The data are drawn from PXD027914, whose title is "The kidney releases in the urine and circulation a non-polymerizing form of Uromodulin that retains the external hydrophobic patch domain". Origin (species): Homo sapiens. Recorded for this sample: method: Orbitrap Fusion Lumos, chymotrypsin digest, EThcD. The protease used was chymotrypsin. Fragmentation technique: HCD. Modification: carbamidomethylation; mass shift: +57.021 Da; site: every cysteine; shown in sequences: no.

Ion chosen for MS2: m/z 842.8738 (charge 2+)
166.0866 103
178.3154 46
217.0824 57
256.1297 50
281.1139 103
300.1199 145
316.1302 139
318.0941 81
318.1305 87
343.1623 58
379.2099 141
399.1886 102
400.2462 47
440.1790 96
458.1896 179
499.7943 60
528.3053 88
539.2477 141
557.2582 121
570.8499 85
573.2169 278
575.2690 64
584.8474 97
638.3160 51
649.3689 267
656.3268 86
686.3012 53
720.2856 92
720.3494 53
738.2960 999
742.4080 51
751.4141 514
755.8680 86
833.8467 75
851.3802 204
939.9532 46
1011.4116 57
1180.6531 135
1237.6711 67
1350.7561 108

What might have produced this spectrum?
SQ(deam)TVSAVCLPSASDDF
Match confidence: 0.95

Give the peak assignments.
y1+ 166.0866 | b2+ 217.0824 | int. PSA 256.1297 | y2+ 281.1139 | b3-H2O+ 300.1199 | int. SDD 318.0941 | b3+ 318.1305 | int. PSAS 343.1623 | b4-H2O+ 399.1886 | int. PSASD 458.1896 | b6-H2O+ 557.2582 | int. PSASDD 573.2169 | b6+ 575.2690 | b7-H2O+ 656.3268 | y7-H2O+ 720.2856 | y7+ 738.2960 | y8+ 851.3802 | y9+ 1011.4116

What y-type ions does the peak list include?
y1, y2, y7, y8 and y9.

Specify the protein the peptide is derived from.
Chymotrypsinogen A (P00766, Bos taurus), residues 115 to 130.

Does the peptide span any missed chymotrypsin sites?
Count: 0.